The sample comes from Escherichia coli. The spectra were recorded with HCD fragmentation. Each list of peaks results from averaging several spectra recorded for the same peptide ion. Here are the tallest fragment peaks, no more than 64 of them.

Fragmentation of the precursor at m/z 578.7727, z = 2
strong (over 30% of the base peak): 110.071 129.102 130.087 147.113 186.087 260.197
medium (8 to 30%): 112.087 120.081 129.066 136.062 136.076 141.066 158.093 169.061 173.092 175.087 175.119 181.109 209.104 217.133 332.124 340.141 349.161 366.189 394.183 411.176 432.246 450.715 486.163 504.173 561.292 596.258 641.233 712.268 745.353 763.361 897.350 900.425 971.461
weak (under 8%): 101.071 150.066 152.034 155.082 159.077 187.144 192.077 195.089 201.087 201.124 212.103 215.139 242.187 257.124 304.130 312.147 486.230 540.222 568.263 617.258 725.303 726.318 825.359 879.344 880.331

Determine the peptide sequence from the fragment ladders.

Neutral precursor mass: 1155.531 Da, from m/z 578.7727 at charge 2+.

y series, C-terminal end first, starting from the mass of water plus a proton (19.018):
y1 147.113: +128.095 = K
y2 260.197: +113.084 = L/I
y4 432.246: +172.049 = a gap, perhaps D + G
y5 561.292: +129.046 = E
y? 763.361: +202.069 = a gap, perhaps A + M, or C + V, or D + S
y? 900.425: +137.064 = H
y? 971.461: +71.036 = A
From the last y ion to the whole peptide (MH+): 185.08 = a gap, perhaps A + N, or G + Q

b series, N-terminal end first, starting from the mass of a proton (1.007):
b2 186.087: +185.080 = a gap, perhaps A + N, or G + Q
b3 257.124: +71.037 = A
b4 394.183: +137.059 = H
b? 596.258: +202.075 = a gap, perhaps A + M, or C + V, or D + S
b? 725.303: +129.045 = E
b? 897.350: +172.047 = a gap, perhaps D + G
Between the last b ion and the whole peptide (MH+ - H2O): 241.18 = a gap, perhaps K + L/I

Together the steps give {185.080}AH{202.075}E{172.047}LK, with each open stretch written as its mass. Mass does not tell L from I, so L stands for either.

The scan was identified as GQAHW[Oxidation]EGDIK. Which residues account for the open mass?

The gap of 185.080 is GQ, calculated 185.080.
The gap of 202.075 is W[Oxidation], calculated 202.074.
The gap of 172.047 is GD, calculated 172.048.
Whole peptide: calculated 1155.531 Da, measured 1155.531.

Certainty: 0.99
Marked peaks:
| m/z | ion |
|---|---|
| 110.071 | imm. H |
| 147.113 | y1 |
| 129.102 | y1-18 |
| 260.197 | y2 |
| 130.087 | y1-17 |
| 186.087 | b2 |
| 897.350 | b8 |
| 394.183 | b4 |
| 504.173 | int(W[Oxidation]EGD) |
| 763.361 | y6 |
| 366.189 | a4 |
| 169.061 | b2-17 |
| 209.104 | int(AH) |
| 340.141 | int(HW[Oxidation]) |
| 181.109 | int(AH-28) |
| 596.258 | b5 |
| 561.292 | y5 |
| 900.425 | y7 |
| 745.353 | y6-18 |
| 411.176 | int(AHW[Oxidation]) |
| 332.124 | int(W[Oxidation]E) |
| 432.246 | y4 |
| 450.715 | y7^2 |
| 158.093 | a2 |
| 971.461 | y8 |
| 568.263 | a5 |
| 486.230 | y8^2 |
| 101.071 | imm. Q |
| 725.303 | b6 |
| 242.187 | y2-18 |
| 257.124 | b3 |
| 540.222 | int(AHW[Oxidation]E) |
| 312.147 | int(HW[Oxidation]-28) |
| 880.331 | b8-17 |
| 726.318 | b6 13C |
| 304.130 | int(W[Oxidation]E-28) |
| 879.344 | b8-18 |